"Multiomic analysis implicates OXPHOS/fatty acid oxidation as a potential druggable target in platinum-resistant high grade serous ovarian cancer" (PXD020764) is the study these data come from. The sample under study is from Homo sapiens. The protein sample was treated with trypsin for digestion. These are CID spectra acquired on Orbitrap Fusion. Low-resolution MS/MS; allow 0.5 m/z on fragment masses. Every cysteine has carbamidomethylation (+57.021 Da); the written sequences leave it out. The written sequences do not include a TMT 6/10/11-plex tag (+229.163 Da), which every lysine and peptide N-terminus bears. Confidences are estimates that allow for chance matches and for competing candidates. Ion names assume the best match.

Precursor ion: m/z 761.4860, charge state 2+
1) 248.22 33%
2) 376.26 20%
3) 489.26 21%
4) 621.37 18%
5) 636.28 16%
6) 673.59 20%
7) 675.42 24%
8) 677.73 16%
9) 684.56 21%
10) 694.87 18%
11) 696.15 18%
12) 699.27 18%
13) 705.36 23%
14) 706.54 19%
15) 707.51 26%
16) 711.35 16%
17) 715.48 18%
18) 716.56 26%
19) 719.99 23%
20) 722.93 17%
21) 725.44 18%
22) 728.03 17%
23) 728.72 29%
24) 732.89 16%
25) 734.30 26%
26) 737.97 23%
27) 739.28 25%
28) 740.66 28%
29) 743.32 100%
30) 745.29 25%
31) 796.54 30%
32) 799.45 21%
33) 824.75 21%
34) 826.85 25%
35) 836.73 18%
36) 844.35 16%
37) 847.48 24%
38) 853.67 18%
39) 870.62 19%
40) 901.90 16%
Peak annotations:
y1 376.26
y2 489.26
y3 675.42
b3 621.37
b5 847.48
Possible sequences:
#1 LFMILWLK | 90%
Mods: only the fixed ones
Molecular formula: C71[13C]8H126N12[15N]2O13S
Calculated monoisotopic mass: 1520.9559 Da
Error: +1.0 ppm
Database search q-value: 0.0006
Observed mass: 1520.957 Da